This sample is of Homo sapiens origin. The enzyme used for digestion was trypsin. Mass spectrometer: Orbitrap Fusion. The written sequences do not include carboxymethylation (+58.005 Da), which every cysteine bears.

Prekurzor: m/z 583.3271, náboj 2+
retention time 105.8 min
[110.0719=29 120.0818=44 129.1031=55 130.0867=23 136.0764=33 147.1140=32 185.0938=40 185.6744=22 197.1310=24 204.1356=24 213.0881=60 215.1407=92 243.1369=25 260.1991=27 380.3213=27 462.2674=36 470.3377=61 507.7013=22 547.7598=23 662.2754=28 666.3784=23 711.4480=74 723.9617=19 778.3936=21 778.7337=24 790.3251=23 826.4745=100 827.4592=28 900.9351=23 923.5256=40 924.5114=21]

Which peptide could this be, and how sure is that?
ELPDGPSPLLK (prob. 99%)

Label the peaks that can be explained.
ion	m/z
y1-18	129.1031
y1-17	130.0867
y1	147.1140
int PS	185.0938
int PD	213.0881
a2	215.1407
b2	243.1369
y2	260.1991
y9^2+	462.2674
y4	470.3377
y7	711.4480
y8	826.4745
y9	923.5256